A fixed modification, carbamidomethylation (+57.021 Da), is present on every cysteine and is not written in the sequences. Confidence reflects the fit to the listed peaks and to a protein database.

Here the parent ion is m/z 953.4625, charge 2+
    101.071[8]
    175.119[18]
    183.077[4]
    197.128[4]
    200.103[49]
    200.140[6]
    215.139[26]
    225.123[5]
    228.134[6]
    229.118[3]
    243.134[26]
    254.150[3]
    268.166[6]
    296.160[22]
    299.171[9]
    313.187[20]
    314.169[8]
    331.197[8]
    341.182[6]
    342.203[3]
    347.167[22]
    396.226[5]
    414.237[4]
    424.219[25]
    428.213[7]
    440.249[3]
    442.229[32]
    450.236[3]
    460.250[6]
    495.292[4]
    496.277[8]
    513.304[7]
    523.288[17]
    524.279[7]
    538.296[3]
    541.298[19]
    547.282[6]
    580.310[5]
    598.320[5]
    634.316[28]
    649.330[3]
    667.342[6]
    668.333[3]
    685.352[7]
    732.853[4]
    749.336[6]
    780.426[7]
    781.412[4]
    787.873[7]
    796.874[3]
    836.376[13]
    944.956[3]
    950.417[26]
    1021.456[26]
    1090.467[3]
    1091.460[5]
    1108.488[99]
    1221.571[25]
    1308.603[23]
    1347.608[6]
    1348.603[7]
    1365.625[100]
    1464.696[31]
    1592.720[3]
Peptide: EIAQVGSISANSDSSIGDR
Estimated confidence: 99%
Not ruled out: -
Modified residues: none; Formula: C76H128N24O33; Precursor mass error: +1.5 ppm; Explained intensity: 90%; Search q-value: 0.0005; From protein: Chaperonin GroEL (groEL, P58723); Position in protein: 143-161; Precursor neutral mass: 1904.910 Da; Residues the ladder does not order: E1-I2, G17-D18
What each peak is: [(101.071, "Imm-Q"), (175.119, "y1"), (200.103, "int AQ"), (200.140, "int QV-CO"), (215.139, "a2"), (225.123, "b2-H2O"), (228.134, "int QV"), (243.134, "b2"), (296.160, "b3-H2O"), (299.171, "int AQV"), (313.187, "int IAQ"), (314.169, "b3"), (347.167, "y3"), (414.237, "a4"), (424.219, "b4-H2O"), (442.229, "b4"), (460.250, "y4"), (513.304, "a5"), (523.288, "b5-H2O"), (541.298, "b5"), (547.282, "y5"), (580.310, "b6-H2O"), (598.320, "b6"), (634.316, "y6"), (667.342, "b7-H2O"), (685.352, "b7"), (732.853, "y15(2+)"), (749.336, "y7"), (780.426, "b8-H2O"), (781.412, "b8-NH3"), (787.873, "y16-H2O(2+)"), (796.874, "y16(2+)"), (836.376, "y8"), (944.956, "precursor-NH3(2+)"), (950.417, "y9"), (1021.456, "y10"), (1090.467, "y11-H2O"), (1091.460, "y11-NH3"), (1108.488, "y11"), (1221.571, "y12"), (1308.603, "y13"), (1347.608, "y14-H2O"), (1348.603, "y14-NH3"), (1365.625, "y14"), (1464.696, "y15")]

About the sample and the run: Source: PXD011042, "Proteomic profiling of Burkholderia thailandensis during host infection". Species listed for the study: Homo sapiens and Burkholderia thailandensis. Experimental condition: extract: total lysate (input); fraction: gel band 9. Protease: trypsin. The data come from Q Exactive.